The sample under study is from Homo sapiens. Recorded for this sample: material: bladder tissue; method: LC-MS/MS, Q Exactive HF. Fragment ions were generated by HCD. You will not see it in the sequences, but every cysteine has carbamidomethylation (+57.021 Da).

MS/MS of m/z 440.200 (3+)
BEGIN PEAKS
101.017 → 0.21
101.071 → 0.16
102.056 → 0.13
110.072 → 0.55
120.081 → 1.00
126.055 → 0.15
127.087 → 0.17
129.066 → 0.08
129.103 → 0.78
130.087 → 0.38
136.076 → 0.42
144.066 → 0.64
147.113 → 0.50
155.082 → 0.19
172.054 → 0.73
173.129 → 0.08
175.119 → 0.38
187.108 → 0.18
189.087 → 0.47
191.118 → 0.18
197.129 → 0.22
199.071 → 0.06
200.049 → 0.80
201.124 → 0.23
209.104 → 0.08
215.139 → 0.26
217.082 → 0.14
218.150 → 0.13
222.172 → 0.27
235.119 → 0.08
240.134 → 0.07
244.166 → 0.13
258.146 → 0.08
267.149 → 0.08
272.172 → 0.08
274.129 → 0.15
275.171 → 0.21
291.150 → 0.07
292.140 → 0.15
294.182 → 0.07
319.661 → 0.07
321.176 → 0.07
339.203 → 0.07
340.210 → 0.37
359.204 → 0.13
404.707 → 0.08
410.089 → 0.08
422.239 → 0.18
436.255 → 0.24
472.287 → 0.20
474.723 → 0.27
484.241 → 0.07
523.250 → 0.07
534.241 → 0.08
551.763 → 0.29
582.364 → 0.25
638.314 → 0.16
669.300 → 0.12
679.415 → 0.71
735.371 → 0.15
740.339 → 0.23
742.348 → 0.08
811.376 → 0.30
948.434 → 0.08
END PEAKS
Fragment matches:
* 110.072 = imm H
* 120.081 = imm F
* 129.103 = y1-H2O+
* 130.087 = y1-NH3+
* 147.113 = y1+
* 189.087 = a2+
* 199.071 = b2-H2O+
* 201.124 = y2-NH3+
* 217.082 = b2+
* 218.150 = y2+
* 258.146 = y3-NH3+
* 275.171 = y3+
* 292.140 = internal GPH
* 422.239 = y4+
* 474.723 = y9++
* 523.250 = y10++
* 551.763 = y11++
* 669.300 = y6+
* 740.339 = y7+
* 811.376 = y8+
* 948.434 = y9+
Proposed peptide: N[Deamidated]TGPHAASCFGAK
Probability correct: 99%
Mods: deamidation on N1
Formula: C55H83N17O19S
Share of listed intensity explained: 41%
Protein's organism: Homo sapiens
Precursor neutral mass: 1317.578 Da
Order not shown by the fragments: N1-T2, S8-C9